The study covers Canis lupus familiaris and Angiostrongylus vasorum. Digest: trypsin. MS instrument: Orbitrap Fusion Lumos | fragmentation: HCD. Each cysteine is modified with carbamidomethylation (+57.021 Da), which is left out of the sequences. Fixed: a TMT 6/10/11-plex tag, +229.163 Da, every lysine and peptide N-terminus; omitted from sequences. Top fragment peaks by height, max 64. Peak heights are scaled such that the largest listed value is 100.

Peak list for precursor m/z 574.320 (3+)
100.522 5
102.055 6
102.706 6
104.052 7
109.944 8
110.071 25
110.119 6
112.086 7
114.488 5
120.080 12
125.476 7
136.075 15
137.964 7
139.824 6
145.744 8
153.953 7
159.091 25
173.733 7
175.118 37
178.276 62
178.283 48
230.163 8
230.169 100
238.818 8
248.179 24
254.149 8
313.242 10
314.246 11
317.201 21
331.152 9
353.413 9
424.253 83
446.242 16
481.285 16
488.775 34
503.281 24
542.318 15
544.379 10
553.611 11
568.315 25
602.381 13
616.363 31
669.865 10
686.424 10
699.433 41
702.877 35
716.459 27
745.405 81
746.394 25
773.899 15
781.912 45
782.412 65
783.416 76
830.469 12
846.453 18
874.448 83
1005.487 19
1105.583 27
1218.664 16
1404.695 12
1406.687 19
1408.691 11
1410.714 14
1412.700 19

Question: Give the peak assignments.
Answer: 175.118 (y1), 716.459 (y4), 424.253 (y5++), 488.775 (y6++), 1105.583 (y7), 1218.664 (y8), 702.877 (y9++), 317.201 (b1), 503.281 (b2), 616.363 (b3), 745.405 (b4), 874.448 (b5), 1005.487 (b6), 602.381 (y3-NH3), 699.433 (y4-NH3), 830.469 (y5-NH3), 846.453 (a5), 568.315 (precursor-H2O+++), 102.055 (imm E), 104.052 (imm M), 112.086 (imm R-NH3), 159.091 (imm W), 230.169 (intact tag)

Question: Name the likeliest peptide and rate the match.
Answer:
1) SWIEEMPSKR (near certain, 99%)

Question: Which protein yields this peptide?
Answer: C4a anaphylatoxin (LOC481722, A0A8P0PB17, Canis lupus), residues 1861 to 1870 (shared; other genes: 1).

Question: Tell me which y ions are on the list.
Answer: y1, y4, y5, y6, y7, y8 and y9.